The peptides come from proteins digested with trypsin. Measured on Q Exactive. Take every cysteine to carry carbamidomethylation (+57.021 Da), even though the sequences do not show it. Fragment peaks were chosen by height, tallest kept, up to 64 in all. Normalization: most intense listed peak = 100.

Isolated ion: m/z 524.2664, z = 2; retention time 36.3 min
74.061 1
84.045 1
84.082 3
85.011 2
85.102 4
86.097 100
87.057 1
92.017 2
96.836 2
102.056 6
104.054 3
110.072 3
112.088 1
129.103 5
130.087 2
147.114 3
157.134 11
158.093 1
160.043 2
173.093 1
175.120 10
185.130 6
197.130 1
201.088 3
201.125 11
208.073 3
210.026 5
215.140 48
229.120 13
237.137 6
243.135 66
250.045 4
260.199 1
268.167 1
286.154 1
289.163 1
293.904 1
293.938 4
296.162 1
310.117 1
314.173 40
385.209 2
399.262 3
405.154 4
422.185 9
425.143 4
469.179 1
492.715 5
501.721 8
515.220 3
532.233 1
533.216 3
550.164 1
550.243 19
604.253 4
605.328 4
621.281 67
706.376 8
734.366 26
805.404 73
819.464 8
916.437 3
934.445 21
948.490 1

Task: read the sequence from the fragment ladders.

The 2+ precursor at m/z 524.2664 corresponds to a neutral mass of 1046.518 Da.

y ions: C-terminus first, starting mass water plus a proton (19.018):
y1 175.120: +156.102 = R
y3 422.185: +247.065 = perhaps C(+57.02) + S (order unknown)
y4 550.243: +128.058 = Q
y5 621.281: +71.038 = A
y6 734.366: +113.085 = L/I
y7 805.404: +71.038 = A
y8 934.445: +129.041 = E
From: last y ion; to: whole peptide (MH+); difference: 113.08 = L/I

In the b series, reading runs from the N-terminus and begins at a proton (1.007):
b2 243.135: +242.128 = perhaps E + L/I, or K + N (order unknown)
b3 314.173: +71.038 = A

What the steps support is LEALAQ{247.065}R; they leave the rest open. Leu and Ile weigh the same, so both are written L.

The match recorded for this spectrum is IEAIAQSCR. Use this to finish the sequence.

- SC[+57.0215]: calculated 247.063, observed 247.065
Total: 1046.518 Da calculated, 1046.518 Da from the precursor.

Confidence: very strong
Peak labels: 175.120: y1; 422.185: y3; 550.243: y4; 621.281: y5; 734.366: y6; 805.404: y7; 934.445: y8; 243.135: b2; 314.173: b3; 158.093: y1-17; 405.154: y3-17; 532.233: y4-18; 533.216: y4-17; 604.253: y5-17; 916.437: y8-18; 296.162: b3-18; 215.140: a2; 157.134: int AI-28; 173.093: int EA-28; 185.130: int AI; 201.088: int EA; 385.209: int EAIA; 84.045: immonium E-18; 86.097: immonium L/I; 102.056: immonium E; 112.088: immonium R-17